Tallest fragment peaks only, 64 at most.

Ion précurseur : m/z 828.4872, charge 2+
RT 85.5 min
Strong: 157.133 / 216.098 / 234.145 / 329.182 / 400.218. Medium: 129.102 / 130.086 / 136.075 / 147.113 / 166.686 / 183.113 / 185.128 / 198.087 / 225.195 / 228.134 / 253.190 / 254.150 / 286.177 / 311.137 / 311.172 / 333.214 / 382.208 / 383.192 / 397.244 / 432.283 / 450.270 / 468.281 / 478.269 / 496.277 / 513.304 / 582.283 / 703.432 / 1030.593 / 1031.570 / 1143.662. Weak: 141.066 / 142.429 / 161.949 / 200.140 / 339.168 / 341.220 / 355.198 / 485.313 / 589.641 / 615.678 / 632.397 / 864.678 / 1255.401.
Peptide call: AITNLIGNGVATVVVSK 99%
Mods: none | Formula: C73H130N20O23 | Theoretical neutral mass: 1654.9618 Da | Share of listed intensity explained: 71% | Bonds covered: 11 of 16 | Observed mass: 1654.960 Da
Labelled peaks: y1 at 147.113, y2 at 234.145, y3 at 333.214, y4 at 432.283, y6 at 632.397, y7 at 703.432, y11 at 1030.593, y12 at 1143.662, b2 at 185.128, b3 at 286.177, b4 at 400.218, b5 at 513.304, y1-H2O at 129.102, y1-NH3 at 130.086, b4-H2O at 382.208, b4-NH3 at 383.192, b5-NH3 at 496.277, a2 at 157.133, internal-TN-H2O at 198.087, internal-NL-CO at 200.140, internal-TN at 216.098, internal-NL at 228.134, internal-ITN-H2O at 311.172, internal-ITN at 329.182, internal-NLI at 341.220

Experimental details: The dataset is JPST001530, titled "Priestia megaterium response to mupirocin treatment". Sample source (organism): Priestia megaterium NBRC 15308 = ATCC 14581. Sample conditions: strain: NBRC 15308 (ATCC 14581). Proteolytic enzyme: trypsin. Note that the instrument was Q Exactive.